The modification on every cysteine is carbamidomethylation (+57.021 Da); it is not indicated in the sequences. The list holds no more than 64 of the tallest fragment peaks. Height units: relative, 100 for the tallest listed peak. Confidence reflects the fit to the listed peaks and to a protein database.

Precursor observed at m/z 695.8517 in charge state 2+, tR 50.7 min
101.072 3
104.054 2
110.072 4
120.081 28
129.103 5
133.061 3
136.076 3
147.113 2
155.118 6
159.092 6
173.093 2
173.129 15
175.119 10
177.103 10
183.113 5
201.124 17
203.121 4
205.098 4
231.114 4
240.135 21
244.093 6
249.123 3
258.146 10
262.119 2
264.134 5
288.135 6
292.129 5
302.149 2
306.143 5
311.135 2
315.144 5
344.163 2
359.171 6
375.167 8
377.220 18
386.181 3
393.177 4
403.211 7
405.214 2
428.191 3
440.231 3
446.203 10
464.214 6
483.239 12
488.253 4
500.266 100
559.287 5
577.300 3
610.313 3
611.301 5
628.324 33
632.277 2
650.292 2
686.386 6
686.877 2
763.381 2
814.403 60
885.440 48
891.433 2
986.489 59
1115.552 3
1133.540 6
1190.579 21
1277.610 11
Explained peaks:
y1 +R	175.119
y3 +PM	403.211
y4 +P	500.266
y5 +Q	628.324
y6 +W	814.403
y7 +A	885.440
y8 +T	986.489
y10 +GF	1190.579
y11 +S	1277.610
b2 +LS	201.124
b3 +G	258.146
b4 +F	405.214
b6 +TA	577.300
b7 +W	763.381
b8 +Q	891.433
y4-NH3	483.239
y5-NH3	611.301
y9-H2O	1115.552
b2-H2O	183.113
b3-H2O	240.135
b5-H2O	488.253
b6-H2O	559.287
a2	173.129
a4	377.220
int TA	173.093
int GF-CO	177.103
int GF	205.098
int FT-H2O	231.114
int FT	249.123
int GFT-H2O	288.135
int SGF	292.129
int GFT	306.143
int WQ	315.144
int TAW	359.171
int AWQ	386.181
int SGFT	393.177
Imm-Q	101.072
Imm-M	104.054
Imm-F	120.081
Imm-W	159.092
Candidate: LSGFTAWQPPMR (0.99)
Modified residues: none
Molecular formula: C64H95N17O16S
Monoisotopic mass: 1389.6863 Da
Error: +1.8 ppm
Intensity explained: 85%
Cleavages seen: 10 of 11
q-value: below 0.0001
Organism: Photorhabdus laumondii
Stretches of unproven order: P10-M11

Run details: Source organism: Photorhabdus laumondii. Cell pellets lysed in deoxycholate buffer, reduced with TCEP, alkylated with chloroacetamide, trypsin digested, desalted on C18 spin columns; nanoLC C18 30 min gradient on Q Exactive Plus, label-free quantification. Peptides were produced with trypsin as the protease.